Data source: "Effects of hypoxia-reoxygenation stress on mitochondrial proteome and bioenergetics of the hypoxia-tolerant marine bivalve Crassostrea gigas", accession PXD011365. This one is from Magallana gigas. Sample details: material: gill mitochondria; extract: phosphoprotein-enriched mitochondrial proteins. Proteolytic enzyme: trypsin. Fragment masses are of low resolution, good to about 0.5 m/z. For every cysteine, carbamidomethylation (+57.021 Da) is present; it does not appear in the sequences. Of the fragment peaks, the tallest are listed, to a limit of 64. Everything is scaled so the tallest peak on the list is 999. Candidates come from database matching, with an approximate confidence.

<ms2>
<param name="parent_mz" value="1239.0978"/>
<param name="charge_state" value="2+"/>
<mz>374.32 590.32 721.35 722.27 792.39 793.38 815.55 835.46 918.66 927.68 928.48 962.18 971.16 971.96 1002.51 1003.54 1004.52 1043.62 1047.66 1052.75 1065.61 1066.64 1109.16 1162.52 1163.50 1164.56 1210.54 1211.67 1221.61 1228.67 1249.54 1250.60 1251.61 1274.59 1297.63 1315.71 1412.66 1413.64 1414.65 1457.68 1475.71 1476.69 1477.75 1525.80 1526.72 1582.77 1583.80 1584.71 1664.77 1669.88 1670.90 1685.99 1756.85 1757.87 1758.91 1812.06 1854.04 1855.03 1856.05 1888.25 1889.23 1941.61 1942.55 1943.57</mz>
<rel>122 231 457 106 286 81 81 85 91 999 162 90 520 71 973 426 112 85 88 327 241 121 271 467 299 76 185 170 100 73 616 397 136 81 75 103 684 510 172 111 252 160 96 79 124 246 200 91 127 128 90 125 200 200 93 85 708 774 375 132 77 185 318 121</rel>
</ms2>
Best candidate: LFLYSPSSGLYSCPLAMTDGAAR (confident)
Chemical formula: C110H169N27O34S2
Calculated mass: 2476.1767 Da
Precursor mass error: +1.8 ppm
Neutral mass: 2476.181 Da
Fragment matches:
ion	m/z
y18^2+	927.68
y10	1002.51
y18 isotope	1855.03
y18	1854.04
y13	1412.66
y12	1249.54
y19^2+	971.16
y13 isotope	1413.64
y11	1162.52
y7	721.35
y10 isotope	1003.54
y12 isotope	1250.60
y20^2+	1052.75
y11 isotope	1163.50
y8	792.39
y21^2+	1109.16
b13	1475.71
y15	1582.77
b10	1065.61
y6	590.32
y15 isotope	1583.80
y17 or b16	1756.85
b11-H2O	1210.54
b11-H2O isotope	1211.67
b13 isotope	1476.69
y16	1669.88
b15	1685.99
y4 or b3	374.32
b10 isotope	1066.64
b13-H2O	1457.68
y7 isotope	722.27
b12	1315.71
y18-H2O^2+	918.66
y19-H2O^2+	962.18
y16 isotope	1670.90
b10-H2O	1047.66
y16^2+	835.46
y20-H2O^2+	1043.62
y8 isotope	793.38
y14	1525.80
b12-H2O	1297.63
b11	1228.67